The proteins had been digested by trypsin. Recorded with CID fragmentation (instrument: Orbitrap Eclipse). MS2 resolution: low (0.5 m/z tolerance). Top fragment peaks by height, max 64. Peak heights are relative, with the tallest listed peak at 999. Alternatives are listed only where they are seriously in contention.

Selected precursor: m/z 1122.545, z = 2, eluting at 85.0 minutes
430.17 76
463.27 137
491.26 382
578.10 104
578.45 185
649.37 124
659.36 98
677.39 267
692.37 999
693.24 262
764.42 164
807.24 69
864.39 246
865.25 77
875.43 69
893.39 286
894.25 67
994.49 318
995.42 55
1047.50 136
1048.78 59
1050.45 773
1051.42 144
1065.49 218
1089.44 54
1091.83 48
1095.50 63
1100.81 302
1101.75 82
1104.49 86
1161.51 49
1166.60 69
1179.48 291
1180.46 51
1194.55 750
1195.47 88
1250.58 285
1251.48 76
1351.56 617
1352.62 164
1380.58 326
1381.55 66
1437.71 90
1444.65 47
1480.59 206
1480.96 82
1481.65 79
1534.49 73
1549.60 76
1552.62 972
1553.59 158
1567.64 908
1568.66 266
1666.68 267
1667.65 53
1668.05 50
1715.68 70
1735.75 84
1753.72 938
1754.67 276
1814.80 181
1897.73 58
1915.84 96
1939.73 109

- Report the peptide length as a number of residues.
  Its length is 17 residues.

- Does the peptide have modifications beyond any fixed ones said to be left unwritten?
  Yes (a TMTpro tag on the N-terminus).

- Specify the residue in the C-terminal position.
  That is arginine (R).

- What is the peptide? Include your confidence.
  [TMTpro]-WSVSETAEWGDYVTGPR, firm

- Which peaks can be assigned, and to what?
  y4 430.17; a1 463.27; b1 491.26; b2 578.45; a3 649.37; b3-18 659.36; b3 677.39; y6 692.37; y6+i 693.24; b4 764.42; y7 807.24; y8 864.39; y8+i 865.25; b5-18 875.43; b5 893.39; b5+i 894.25; b6 994.49; b6+i 995.42; b7-18 1047.50; y9 1050.45; y9+i 1051.42; b7 1065.49; y10-18 1161.51; a8 1166.60; y10 1179.48; y10+i 1180.46; b8 1194.55; b8+i 1195.47; y11 1250.58; y11+i 1251.48; y12 1351.56; y12+i 1352.62; b9 1380.58; b9+i 1381.55; b10 1437.71; y13 1480.59; y14-18 1549.60; b11 1552.62; b11+i 1553.59; y14 1567.64; y14+i 1568.66; y15 1666.68; y15+i 1667.65; b12 1715.68; y16-18 1735.75; y16 1753.72; y16+i 1754.67; b13 1814.80; b14-18 1897.73; b14 1915.84

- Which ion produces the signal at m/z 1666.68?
  The ion at m/z 1666.68 is y15, corresponding to the last 15 residues (VSETAEWGDYVTGPR), charge 1+.

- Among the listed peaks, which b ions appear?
  b1, b2, b3, b4, b5, b6, b7, b8, b9, b10, b11, b12, b13 and b14.